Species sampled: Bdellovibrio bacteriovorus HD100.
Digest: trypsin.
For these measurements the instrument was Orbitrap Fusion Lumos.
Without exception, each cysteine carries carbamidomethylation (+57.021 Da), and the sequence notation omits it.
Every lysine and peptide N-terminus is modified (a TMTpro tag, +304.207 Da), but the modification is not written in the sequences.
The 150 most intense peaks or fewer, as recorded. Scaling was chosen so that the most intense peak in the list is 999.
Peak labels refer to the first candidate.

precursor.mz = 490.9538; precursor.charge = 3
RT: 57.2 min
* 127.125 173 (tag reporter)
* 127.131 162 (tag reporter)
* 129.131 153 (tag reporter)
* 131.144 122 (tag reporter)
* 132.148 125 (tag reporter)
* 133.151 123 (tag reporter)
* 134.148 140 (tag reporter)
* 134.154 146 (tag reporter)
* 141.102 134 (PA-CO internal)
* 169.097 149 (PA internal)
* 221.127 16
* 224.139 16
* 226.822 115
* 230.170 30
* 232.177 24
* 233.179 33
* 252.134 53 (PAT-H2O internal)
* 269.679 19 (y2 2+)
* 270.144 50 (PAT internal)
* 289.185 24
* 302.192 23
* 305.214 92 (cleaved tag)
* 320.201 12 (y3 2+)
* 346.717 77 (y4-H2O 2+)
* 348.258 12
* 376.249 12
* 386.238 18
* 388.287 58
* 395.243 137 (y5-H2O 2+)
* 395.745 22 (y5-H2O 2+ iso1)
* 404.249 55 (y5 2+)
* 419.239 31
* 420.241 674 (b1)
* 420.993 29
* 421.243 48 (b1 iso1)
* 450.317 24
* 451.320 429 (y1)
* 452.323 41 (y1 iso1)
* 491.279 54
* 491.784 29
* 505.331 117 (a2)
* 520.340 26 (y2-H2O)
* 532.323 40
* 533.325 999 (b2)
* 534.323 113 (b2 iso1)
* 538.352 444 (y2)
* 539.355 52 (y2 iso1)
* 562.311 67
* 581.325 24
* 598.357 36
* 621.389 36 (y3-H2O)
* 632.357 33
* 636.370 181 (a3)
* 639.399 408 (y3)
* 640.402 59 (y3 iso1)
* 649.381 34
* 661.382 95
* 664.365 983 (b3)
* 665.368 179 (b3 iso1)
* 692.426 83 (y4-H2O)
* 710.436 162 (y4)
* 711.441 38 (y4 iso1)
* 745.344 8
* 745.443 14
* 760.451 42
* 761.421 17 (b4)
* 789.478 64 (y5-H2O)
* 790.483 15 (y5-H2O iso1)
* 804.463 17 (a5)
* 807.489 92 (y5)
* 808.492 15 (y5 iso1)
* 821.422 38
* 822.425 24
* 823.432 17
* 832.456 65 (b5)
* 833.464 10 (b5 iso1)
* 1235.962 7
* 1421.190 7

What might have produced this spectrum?
1) DLMPATSK 99%

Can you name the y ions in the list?
y1, y2, y3, y4 and y5.

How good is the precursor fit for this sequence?
The calculated m/z equals 490.9542; accordingly, the error equals -0.9 ppm.